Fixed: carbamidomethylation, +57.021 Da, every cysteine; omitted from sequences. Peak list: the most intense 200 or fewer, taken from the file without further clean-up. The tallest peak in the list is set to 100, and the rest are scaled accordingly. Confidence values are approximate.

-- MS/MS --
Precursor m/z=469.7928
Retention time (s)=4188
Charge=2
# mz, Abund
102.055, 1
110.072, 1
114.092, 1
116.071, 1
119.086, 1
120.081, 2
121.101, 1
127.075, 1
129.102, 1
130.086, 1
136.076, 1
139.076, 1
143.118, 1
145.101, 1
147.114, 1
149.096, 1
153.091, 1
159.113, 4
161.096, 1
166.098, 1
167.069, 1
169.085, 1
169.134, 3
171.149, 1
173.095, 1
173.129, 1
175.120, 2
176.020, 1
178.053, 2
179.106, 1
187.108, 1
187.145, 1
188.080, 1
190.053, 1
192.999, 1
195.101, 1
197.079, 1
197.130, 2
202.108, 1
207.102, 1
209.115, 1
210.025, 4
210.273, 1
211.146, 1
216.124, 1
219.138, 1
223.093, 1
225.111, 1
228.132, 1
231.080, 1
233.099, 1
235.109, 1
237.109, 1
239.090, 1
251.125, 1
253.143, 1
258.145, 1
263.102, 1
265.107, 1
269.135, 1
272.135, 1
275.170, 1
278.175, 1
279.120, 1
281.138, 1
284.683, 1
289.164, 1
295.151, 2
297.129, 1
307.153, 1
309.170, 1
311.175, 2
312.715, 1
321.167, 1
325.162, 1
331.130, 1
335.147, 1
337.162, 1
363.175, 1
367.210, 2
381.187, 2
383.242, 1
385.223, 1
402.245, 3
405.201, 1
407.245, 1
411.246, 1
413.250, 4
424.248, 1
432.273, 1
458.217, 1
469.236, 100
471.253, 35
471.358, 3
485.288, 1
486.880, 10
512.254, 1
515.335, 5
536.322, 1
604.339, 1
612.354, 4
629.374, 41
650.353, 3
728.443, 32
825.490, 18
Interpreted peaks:
- 175.12: y1 +R
- 289.16: y2 +N
- 402.25: y3 +I
- 515.34: y4 +L
- 629.37: y5 +N
- 728.44: y6 +V
- 825.49: y7 +P
- 413.25: y7++
- 211.15: b2 +LP
- 424.25: b4 +VN
- 272.14: y2-NH3
- 385.22: y3-NH3
- 612.35: y5-NH3
- 169.13: PV-CO internal
- 197.13: PV internal
- 311.18: PVN internal
Best hit: LPVNLINR
Assignment confidence: very high, 99%
Molecular formula: C42H75N13O11
Monoisotopic mass: 937.5709 Da
Mass error: +0.2 ppm
Intensity explained: 36%
Protein match: DUF676 domain-containing protein (CHLRE_14g615600v5, A0A2K3CXK5)
Neutral mass: 937.571 Da
Residues whose order the peaks leave open: none

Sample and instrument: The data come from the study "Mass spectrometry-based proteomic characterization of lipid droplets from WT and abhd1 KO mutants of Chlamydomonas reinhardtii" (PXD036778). The origin of the sample is Chlamydomonas reinhardtii. Conditions of this sample: material: isolated lipid droplets; treatment: nitrogen starvation; genotype: abhd1-2 knockout. Proteolysis was carried out with trypsin. MS instrument: Q Exactive HF.